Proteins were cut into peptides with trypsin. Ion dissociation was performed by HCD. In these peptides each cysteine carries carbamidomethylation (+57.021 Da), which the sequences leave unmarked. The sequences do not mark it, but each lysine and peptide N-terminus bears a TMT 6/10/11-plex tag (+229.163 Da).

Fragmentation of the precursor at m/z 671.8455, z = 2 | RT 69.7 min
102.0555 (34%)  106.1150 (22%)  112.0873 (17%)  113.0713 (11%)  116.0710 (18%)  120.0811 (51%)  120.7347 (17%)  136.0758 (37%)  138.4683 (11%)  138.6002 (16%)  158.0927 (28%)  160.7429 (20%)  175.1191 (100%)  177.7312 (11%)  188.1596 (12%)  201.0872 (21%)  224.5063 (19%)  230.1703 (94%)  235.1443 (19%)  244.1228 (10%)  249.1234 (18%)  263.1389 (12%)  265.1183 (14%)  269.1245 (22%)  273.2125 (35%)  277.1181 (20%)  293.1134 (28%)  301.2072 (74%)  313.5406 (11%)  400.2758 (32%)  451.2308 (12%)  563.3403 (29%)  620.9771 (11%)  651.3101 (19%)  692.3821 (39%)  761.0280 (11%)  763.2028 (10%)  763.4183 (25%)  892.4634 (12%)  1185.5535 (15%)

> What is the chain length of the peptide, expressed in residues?
It has 9 residues.

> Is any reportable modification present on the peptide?
None.

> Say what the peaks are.
y1+ +R 175.1191; y3+ +FE 451.2308; y5+ +AE 651.3101; b1+ +A 301.2072; b2+ +V 400.2758; b3+ +Y 563.3403; b4+ +E 692.3821; b5+ +A 763.4183; b6+ +E 892.4634; y1-NH3+ 158.0927; a1+ 273.2125; int. EA 201.0872; int. VY-CO 235.1443; int. EF-CO 249.1234; int. VY 263.1389; int. YE-CO 265.1183; int. EF 277.1181; int. YE 293.1134; immonium E 102.0555; immonium R-NH3 112.0873; immonium F 120.0811; immonium Y 136.0758; whole tag 230.1703

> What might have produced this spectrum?
AVYEAEFER
Probability: 99%
Lower-ranked matches: -